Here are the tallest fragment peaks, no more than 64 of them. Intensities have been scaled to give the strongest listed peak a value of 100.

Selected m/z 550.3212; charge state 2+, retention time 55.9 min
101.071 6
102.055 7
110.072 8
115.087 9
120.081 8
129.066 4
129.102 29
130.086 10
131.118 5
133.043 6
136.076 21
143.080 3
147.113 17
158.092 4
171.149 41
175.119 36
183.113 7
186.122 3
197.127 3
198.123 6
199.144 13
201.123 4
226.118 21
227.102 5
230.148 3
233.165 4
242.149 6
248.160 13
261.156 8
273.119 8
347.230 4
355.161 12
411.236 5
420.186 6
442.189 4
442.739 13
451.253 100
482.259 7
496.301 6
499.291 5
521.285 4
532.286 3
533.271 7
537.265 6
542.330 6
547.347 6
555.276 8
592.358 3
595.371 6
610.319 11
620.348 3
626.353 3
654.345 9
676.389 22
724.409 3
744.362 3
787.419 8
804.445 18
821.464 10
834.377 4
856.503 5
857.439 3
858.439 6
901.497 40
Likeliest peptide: VVPQESLVTK
Estimated probability: 99%
Mods: none
Molecular formula: C49H86N12O16
Precursor error: -0.6 ppm
Intensity explained: 62%
Cleavages seen: 7 of 9
Protein match: Prominin-2 (Prom2, Q3UUY6)
Residues: 674-683
Protein's organism: Mus musculus
Matched peaks:
- 101.071: imm Q
- 102.055: imm E
- 129.102: y1-H2O+
- 130.086: y1-NH3+
- 147.113: y1+
- 171.149: a2+
- 183.113: internal SL-H2O
- 197.127: internal VP
- 198.123: internal PQ-CO
- 199.144: b2+
- 201.123: internal SL
- 226.118: internal PQ
- 230.148: y2-H2O+
- 248.160: y2+
- 347.230: y3+
- 355.161: internal PQE
- 442.739: y8-NH3++
- 451.253: y8++
- 547.347: y5+
- 555.276: internal PQESL
- 654.345: internal PQESLV
- 676.389: y6+
- 787.419: y7-NH3+
- 804.445: y7+
- 901.497: y8+

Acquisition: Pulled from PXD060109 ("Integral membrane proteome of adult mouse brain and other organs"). The biological source of the sample is Mus musculus. The sample: genotype: wild type; material: bladder; extract: integral membrane fraction (carbonate-extracted); time: adult. Cleavage enzyme: trypsin.